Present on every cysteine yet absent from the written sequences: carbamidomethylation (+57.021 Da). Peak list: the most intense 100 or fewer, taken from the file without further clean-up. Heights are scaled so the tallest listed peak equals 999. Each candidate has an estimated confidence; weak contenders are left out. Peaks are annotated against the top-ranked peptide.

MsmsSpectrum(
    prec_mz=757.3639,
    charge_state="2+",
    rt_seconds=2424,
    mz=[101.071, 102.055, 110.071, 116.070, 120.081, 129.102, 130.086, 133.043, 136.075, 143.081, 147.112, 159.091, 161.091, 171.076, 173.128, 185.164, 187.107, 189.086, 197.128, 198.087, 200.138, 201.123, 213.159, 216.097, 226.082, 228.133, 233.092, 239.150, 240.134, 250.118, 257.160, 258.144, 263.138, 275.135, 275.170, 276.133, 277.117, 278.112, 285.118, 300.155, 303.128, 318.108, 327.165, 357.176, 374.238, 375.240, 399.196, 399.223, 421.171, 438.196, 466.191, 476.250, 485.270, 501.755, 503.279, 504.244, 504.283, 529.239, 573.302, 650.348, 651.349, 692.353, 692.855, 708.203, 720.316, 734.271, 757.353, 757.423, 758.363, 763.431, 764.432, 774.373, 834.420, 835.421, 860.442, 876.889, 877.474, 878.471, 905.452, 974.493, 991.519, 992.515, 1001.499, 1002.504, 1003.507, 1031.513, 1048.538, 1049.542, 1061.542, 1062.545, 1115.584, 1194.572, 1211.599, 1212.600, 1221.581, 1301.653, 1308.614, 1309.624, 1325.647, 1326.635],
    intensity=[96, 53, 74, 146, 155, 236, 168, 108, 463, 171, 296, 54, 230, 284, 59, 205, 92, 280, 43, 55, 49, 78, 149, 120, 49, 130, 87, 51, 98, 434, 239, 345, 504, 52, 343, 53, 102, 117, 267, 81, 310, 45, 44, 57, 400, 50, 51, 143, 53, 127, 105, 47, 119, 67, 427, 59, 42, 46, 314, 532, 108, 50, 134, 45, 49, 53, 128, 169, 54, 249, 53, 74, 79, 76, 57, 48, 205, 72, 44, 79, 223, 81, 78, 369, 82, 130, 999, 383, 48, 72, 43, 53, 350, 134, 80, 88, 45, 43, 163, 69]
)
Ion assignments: 147.112 -> y1+, 275.170 -> y2+, 374.238 -> y3+, 503.279 -> y4+, 650.348 -> y5+, 763.431 -> y6+, 877.474 -> y7+, 991.519 -> y8+, 1048.538 -> y9+, 1211.599 -> y10+, 1325.647 -> y11+, 189.086 -> b2+, 303.128 -> b3+, 466.191 -> b4+, 129.102 -> y1-H2O+, 130.086 -> y1-NH3+, 257.160 -> y2-H2O+, 258.144 -> y2-NH3+, 485.270 -> y4-H2O+, 860.442 -> y7-NH3+, 974.493 -> y8-NH3+, 1031.513 -> y9-NH3+, 1194.572 -> y10-NH3+, 1308.614 -> y11-NH3+, 171.076 -> b2-H2O+, 285.118 -> b3-H2O+, 734.271 -> b7-NH3+, 161.091 -> a2+, 275.135 -> a3+, 438.196 -> a4+, 198.087 -> internal TN-H2O, 200.138 -> internal NL-CO, 216.097 -> internal TN, 228.133 -> internal NL, 250.118 -> internal NY-CO, 277.117 -> internal FE, 278.112 -> internal NY, 357.176 -> internal EVQ, 399.196 -> internal GNNL, 504.244 -> internal NLFE, 101.071 -> imm. Q, 102.055 -> imm. E, 120.081 -> imm. F, 136.075 -> imm. Y, 375.240 -> y3+ M+1, 504.283 -> y4+ M+1, 651.349 -> y5+ M+1, 764.432 -> y6+ M+1, 878.471 -> y7+ M+1, 992.515 -> y8+ M+1, 1049.542 -> y9+ M+1, 1212.600 -> y10+ M+1, 1309.624 -> y11-NH3+ M+1
Peptide: STNYGNNLFEVQK (high)
PTMs: none
Formula: C66H100N18O23
Error: -5.0 ppm
Bond coverage: 11 of 12
From protein: Spectrin beta chain (LOC116290061, A0A6P8HCV3)
Protein positions: 1556-1568
Observed mass: 1512.713 Da
Cleavage: one end was not made by the enzyme

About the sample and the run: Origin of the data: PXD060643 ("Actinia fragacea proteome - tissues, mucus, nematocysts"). This sample is of Actinia fragacea origin. The sample: extract: SDT buffer protein extract, trypsin digest. The digest was prepared with trypsin. MS/MS acquired on Q Exactive HF.